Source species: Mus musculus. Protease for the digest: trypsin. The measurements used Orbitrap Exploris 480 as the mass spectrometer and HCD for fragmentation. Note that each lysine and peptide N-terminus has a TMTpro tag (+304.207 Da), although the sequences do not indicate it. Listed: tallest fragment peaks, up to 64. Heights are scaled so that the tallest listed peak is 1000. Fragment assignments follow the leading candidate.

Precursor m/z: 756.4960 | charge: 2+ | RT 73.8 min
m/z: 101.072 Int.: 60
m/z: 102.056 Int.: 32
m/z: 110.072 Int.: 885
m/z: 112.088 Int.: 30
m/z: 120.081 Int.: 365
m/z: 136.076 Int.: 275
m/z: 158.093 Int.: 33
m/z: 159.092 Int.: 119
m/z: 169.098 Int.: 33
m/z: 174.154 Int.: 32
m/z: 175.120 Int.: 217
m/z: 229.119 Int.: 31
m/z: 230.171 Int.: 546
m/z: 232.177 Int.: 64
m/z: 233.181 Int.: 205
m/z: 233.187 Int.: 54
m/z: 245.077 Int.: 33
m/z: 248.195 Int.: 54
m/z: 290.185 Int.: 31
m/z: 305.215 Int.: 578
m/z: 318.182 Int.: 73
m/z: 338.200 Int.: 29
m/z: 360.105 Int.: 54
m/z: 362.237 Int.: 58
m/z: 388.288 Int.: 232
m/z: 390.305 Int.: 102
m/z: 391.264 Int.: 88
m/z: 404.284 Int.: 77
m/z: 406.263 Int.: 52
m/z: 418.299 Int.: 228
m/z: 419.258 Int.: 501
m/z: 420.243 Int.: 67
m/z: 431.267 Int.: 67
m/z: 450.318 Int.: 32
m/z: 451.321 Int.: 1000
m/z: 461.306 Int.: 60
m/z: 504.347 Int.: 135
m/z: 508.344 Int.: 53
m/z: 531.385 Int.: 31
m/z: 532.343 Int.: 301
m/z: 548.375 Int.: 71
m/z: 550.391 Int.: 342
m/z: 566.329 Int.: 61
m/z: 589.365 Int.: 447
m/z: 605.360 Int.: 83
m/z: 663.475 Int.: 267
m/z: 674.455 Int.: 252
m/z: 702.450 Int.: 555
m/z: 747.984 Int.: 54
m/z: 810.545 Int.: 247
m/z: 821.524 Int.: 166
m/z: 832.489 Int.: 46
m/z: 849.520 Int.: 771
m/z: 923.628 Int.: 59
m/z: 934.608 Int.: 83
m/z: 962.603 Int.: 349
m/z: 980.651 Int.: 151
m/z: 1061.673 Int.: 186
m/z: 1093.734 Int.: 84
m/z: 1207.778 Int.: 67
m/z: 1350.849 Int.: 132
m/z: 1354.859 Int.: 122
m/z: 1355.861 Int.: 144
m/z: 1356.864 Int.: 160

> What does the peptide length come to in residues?
Residues: 8.

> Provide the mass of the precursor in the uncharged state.
Neutral mass = 2 × (m/z − 1.00728) = 1510.977 Da.

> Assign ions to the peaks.
- 451.321: y1+ +K
- 550.391: y2+ +V
- 663.475: y3+ +I
- 810.545: y4+ +F
- 923.628: y5+ +L
- 980.651: y6+ +G
- 1093.734: y7+ +L
- 419.258: b1+ +N
- 532.343: b2+ +L
- 589.365: b3+ +G
- 702.450: b4+ +L
- 849.520: b5+ +F
- 962.603: b6+ +I
- 1061.673: b7+ +V
- 832.489: b5-NH3+
- 391.264: a1+
- 504.347: a2+
- 674.455: a4+
- 821.524: a5+
- 934.608: a6+
- 747.984: prec-NH3++
- 318.182: int(GLF)
- 431.267: int(LGLF)
- 120.081: imm F
- 305.215: tag ion

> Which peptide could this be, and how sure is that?
* NLGLFIVK, probability 99%